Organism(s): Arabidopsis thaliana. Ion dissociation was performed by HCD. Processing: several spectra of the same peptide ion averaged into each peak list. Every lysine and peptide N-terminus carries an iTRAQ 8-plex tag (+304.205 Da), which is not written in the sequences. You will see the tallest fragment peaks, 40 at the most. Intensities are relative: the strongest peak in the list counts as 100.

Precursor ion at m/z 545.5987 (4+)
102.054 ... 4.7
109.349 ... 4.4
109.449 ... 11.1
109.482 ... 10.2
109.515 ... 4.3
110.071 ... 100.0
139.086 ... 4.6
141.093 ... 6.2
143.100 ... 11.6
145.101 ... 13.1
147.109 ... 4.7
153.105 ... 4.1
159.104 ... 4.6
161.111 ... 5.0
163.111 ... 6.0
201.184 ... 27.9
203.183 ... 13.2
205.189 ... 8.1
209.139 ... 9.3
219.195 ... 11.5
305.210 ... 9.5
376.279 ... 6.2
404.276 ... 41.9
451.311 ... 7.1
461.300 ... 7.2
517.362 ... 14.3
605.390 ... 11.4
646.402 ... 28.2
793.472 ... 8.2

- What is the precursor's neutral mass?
  2178.366 Da, where the mass equals 4 times (m/z − 1.00728).

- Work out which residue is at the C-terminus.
  K, lysine.

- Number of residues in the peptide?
  Number of residues: 11.

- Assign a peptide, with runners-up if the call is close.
  1. VLEFLHVKPGK: 0.99

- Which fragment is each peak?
  110.071 (imm(H)), 404.276 (b1), 646.402 (b3), 517.362 (b2), 605.390 (y3), 305.210 (tag ion), 793.472 (b4), 451.311 (y1), 376.279 (a1), 102.054 (imm(E))

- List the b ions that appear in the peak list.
  b1, b2, b3 and b4.

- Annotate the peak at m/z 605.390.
  The peak at m/z 605.390 comes from y3, that is, the last 3 residues (PGK), charge 1+.

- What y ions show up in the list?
  y1 and y3.